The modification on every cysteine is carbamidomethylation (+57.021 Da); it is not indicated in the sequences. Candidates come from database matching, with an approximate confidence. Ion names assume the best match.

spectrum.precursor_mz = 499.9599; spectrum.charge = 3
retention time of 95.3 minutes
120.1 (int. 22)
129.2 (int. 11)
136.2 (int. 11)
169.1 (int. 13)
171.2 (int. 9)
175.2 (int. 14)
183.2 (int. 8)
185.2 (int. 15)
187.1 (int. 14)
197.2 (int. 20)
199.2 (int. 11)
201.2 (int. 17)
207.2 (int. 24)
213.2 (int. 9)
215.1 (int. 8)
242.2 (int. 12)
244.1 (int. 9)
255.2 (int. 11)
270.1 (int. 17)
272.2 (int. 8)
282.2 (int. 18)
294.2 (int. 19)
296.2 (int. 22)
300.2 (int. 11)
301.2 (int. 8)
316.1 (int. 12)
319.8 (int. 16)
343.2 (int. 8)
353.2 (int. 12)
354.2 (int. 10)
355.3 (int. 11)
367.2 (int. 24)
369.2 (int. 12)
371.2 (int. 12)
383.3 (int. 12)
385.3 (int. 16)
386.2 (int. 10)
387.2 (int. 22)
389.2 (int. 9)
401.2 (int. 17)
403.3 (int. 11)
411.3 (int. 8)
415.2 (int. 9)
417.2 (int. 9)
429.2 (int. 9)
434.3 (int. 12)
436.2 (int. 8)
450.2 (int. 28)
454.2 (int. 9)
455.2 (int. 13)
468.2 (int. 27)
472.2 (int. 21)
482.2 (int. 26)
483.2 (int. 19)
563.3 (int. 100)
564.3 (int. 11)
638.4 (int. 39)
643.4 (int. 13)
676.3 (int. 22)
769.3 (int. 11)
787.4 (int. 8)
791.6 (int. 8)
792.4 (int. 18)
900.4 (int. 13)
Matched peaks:
* 294.2 = y2
* 563.3 = y5
* 676.3 = y6
* 296.2 = b3
* 367.2 = b4
* 638.4 = b7
* 319.8 = b7++
* 355.3 = b8++
* 468.2 = b5 or b10++
* 120.1 = immonium F
* 564.3 = y5 iso1
Likeliest peptide: [+26.0157]-VAVATIGAILPGDFK
Reliability: probable
Calculated monoisotopic mass: 1496.8603 Da
Precursor mass error: -1.6 ppm
Explained intensity: 32%
Cleavages seen: 7 of 14
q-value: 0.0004
Neutral mass: 1496.858 Da
Stretches of unproven order: V1-V3, T5-G7, P11-D13, F14-K15

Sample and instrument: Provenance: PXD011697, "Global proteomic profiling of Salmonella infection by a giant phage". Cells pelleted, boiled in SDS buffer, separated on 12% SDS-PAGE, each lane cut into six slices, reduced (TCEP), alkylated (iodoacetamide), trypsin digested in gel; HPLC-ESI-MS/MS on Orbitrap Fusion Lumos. The digestion used trypsin. The instrument used was Orbitrap Fusion Lumos. MS2 resolution: low (0.5 m/z tolerance).